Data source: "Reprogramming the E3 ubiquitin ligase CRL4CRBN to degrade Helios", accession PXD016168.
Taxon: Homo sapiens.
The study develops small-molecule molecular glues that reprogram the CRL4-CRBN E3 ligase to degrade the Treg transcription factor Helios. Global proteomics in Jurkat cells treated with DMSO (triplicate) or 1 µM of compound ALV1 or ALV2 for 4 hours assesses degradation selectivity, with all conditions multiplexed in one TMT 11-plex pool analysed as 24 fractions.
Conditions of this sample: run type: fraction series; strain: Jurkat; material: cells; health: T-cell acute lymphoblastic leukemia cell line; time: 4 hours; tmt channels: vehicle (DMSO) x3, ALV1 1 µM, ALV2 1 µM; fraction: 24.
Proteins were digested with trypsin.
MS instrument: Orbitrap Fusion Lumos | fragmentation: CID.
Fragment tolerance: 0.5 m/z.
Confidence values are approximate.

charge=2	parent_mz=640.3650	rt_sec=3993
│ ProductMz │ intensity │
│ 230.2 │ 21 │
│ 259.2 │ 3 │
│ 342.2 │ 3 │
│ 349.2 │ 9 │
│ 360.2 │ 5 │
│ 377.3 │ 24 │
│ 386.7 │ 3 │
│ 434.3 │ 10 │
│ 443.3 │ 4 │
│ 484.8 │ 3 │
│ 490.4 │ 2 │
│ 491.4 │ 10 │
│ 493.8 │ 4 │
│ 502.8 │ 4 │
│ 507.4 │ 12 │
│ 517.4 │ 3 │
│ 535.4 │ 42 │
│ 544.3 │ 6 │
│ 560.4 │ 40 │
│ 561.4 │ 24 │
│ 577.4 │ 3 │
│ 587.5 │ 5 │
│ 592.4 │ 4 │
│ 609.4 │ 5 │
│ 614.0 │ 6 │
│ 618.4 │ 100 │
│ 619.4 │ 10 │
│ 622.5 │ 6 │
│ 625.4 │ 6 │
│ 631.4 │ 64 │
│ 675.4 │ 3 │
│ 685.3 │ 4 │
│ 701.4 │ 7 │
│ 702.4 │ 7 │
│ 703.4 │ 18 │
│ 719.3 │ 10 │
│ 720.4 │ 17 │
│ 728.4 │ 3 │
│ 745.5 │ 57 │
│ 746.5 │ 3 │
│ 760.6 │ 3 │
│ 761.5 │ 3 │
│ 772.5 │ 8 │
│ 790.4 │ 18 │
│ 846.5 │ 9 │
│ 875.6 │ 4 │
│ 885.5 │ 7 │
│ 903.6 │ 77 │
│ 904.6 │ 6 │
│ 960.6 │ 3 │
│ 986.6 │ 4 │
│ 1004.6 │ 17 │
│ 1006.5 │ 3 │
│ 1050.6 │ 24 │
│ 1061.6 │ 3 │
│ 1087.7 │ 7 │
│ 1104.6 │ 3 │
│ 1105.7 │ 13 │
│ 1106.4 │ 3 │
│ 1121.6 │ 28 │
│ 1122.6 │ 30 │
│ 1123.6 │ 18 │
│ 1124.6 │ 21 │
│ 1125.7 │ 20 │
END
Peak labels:
490.4  y4
577.4  y5
745.5  y7
846.5  y8
434.3  b2
535.4  b3
703.4  b5
790.4  b6
1004.6  b8
1105.7  b9
259.2  y2-NH3
360.2  y3-NH3
560.4  y5-NH3
728.4  y7-NH3
517.4  b3-H2O
685.3  b5-H2O
772.5  b6-H2O
986.6  b8-H2O
1087.7  b9-H2O
349.2  a1
507.4  a3
675.4  a5
875.6  a7
377.3  y3 or b1
903.6  y9 or b7
631.4  precursor-H2O(2+)
746.5  y7 iso1
Proposed peptide: (tmt)-FGTPASLTTR
Estimated probability: 99%
Runners-up: nothing close
Modified residues: a TMT 6/10/11-plex tag on the N-terminus
Chemical formula: C54[13C]4H95N14[15N]O17
Mass error: +1.5 ppm
Share of listed intensity explained: 51%
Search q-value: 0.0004
Source protein: FYN-binding protein 1 (FYB1, O15117)
Protein positions: 92-101
Stretches of unproven order: F1-G2, P4-A5, L7-T8